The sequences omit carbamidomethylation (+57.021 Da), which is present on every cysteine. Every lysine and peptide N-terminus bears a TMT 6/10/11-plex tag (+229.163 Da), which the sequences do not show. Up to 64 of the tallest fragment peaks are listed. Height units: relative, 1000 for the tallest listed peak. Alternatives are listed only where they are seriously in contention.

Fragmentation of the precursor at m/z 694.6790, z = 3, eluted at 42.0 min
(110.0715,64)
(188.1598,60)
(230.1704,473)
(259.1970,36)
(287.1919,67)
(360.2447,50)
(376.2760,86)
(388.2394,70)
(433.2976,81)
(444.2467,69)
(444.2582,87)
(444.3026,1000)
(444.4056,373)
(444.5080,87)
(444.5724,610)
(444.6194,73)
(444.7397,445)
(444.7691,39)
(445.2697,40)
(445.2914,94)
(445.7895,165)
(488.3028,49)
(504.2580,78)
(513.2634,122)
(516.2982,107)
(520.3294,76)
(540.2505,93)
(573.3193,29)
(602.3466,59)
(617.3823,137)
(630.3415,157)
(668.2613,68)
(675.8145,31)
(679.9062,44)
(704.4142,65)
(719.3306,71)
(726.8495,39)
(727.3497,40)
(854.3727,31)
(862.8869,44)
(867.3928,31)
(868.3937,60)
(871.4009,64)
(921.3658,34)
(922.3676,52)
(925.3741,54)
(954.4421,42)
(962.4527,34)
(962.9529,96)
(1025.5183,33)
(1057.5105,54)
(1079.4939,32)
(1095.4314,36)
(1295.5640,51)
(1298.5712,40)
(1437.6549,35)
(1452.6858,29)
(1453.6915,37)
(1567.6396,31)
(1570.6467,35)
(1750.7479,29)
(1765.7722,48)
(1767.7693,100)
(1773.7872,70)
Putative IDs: not identified

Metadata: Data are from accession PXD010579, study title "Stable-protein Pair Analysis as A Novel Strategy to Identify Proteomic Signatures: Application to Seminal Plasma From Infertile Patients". The sample comes from Homo sapiens. Experimental condition: material: seminal plasma. The sample was digested using trypsin. Acquisition details: instrument LTQ Orbitrap Velos, fragmentation HCD.